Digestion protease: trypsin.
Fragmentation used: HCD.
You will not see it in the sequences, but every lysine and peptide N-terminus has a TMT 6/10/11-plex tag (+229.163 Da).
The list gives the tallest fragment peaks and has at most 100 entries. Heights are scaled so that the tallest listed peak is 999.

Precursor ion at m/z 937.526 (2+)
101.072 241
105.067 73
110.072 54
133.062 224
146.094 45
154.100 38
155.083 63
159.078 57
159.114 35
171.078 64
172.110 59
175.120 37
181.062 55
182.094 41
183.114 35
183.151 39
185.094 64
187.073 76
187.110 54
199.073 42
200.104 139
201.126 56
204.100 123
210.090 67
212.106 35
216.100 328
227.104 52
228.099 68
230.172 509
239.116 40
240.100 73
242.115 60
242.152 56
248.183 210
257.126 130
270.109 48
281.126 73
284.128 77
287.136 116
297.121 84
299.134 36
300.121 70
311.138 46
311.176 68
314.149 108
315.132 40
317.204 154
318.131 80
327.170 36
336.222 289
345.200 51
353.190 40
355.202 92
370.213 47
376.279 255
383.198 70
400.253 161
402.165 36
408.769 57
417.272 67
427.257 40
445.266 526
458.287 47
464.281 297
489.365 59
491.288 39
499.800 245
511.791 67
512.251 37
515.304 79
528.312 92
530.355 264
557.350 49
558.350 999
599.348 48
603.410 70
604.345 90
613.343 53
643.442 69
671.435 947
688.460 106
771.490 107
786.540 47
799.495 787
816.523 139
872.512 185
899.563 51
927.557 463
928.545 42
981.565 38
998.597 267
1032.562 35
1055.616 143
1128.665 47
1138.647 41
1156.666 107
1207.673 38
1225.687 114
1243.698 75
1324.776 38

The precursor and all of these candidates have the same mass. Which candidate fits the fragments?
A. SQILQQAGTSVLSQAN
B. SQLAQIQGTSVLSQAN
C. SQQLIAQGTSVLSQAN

Candidate A, SQILQQAGTSVLSQAN. Number of matched b and y ions: 12 for A, 9 for B and 9 for C.

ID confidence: confident, 99%
Annotation:
101.072,imm. Q
133.062,y1
159.078,internal GT
159.114,internal SV-CO
172.110,internal QA-CO
183.114,internal LS-H2O
187.073,y2-NH3
187.110,internal SV
200.104,internal QA
201.126,internal LS
204.100,y2
216.100,internal SQ
230.172,intact tag
242.152,internal QI
257.126,internal QQ
287.136,internal SQA
314.149,y3-H2O
315.132,y3-NH3
317.204,b1
370.213,internal LQQ
402.165,y4-NH3
417.272,a2
427.257,b2-H2O
445.266,b2
530.355,a3
558.350,b3
613.343,y6-H2O
643.442,a4
671.435,b4
799.495,b5
899.563,a6
927.557,b6
981.565,b7-NH3
998.597,b7
1055.616,b8
1128.665,a9
1138.647,b9-H2O
1156.666,b9
1225.687,b10-H2O
1243.698,b10